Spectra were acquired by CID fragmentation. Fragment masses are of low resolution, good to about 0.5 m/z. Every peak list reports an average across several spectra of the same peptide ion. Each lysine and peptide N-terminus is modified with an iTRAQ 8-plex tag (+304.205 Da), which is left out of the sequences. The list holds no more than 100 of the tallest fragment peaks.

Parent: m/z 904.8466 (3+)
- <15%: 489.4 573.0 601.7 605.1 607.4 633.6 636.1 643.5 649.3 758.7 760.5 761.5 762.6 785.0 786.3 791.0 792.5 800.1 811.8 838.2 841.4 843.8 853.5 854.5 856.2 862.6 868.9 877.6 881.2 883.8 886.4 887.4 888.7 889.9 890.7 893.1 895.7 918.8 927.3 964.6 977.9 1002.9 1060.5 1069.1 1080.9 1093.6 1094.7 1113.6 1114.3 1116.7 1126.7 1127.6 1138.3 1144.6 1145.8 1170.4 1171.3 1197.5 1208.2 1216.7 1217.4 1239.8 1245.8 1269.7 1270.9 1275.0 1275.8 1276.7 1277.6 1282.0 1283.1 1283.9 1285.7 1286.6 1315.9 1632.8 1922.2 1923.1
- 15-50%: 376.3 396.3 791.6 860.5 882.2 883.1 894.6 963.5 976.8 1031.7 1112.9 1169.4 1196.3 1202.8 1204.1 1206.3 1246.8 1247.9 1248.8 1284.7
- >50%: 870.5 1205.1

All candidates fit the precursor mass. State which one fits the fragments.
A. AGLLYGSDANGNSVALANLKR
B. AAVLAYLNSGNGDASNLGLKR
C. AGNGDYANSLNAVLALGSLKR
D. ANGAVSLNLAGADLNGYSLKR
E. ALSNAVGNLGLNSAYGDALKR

ALSNAVGNLGLNSAYGDALKR, choice E. Ion matches (b and y): 5 for A, 9 for B, 7 for C, 8 for D and 22 for E.

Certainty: 99%
Assignments: 376.3 = b1; 396.3 = y4++; 489.4 = b2; 573.0 = b9++; 601.7 = b10++; 607.4 = y2; 758.7 = b13++; 761.5 = b5; 785.0 = y12++ or b14-H2O++; 791.6 = y4; 792.5 = y4 13C; 841.4 = y13++; 860.5 = b6; 927.3 = y15++; 963.5 = y6; 964.6 = y6 13C; 976.8 = y16++; 1031.7 = b8; 1069.1 = y18++; 1112.9 = y19++; 1116.7 = a9; 1126.7 = y7; 1144.6 = b9; 1145.8 = b9 13C; 1169.4 = y20++; 1269.7 = b20++; 1284.7 = y9; 1285.7 = y9 13C